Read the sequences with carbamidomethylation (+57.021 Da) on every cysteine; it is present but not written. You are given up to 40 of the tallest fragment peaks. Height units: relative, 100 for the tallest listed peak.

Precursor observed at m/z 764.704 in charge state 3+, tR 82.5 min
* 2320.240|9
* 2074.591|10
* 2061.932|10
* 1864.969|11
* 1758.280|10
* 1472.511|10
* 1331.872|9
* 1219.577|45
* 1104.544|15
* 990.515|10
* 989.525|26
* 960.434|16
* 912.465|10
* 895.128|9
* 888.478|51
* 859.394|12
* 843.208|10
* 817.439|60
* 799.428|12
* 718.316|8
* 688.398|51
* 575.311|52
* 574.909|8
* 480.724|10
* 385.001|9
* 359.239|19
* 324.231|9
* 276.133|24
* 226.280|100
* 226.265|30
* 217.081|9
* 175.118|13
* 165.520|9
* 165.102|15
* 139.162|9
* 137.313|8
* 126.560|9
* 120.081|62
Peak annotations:
  120.081 Imm-F
  175.118 y1
  217.081 internal DT
  276.133 b2
  359.239 y3
  480.724 b8 2+
  575.311 y5
  688.398 y6
  799.428 y7-H2O
  817.439 y7
  859.394 b7
  888.478 y8
  960.434 b8
  989.525 y9
  1104.544 y10
  1219.577 y11
Hits:
* FQDKPQDTIDDTAELTDALR - 99%
Modifications: none
Monoisotopic mass: 2291.0917 Da
Explained intensity: 60%
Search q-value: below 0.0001
Protein: Mg-protoporphyrin IX chelatase (CHLRE_05g242000v5, A8I531)
Measured neutral mass: 2291.090 Da
Stretches of unproven order: F1-Q2, D3-D7, T16-D17, A18-L19

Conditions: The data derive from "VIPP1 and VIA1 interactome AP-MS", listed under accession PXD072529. Species listed for the study: Synechocystis sp. PCC 6803 and Chlamydomonas reinhardtii. Experimental condition: extract: co-immunoprecipitation eluate, in-gel trypsin digest. For digestion, trypsin was used. How were the ions fragmented? By HCD.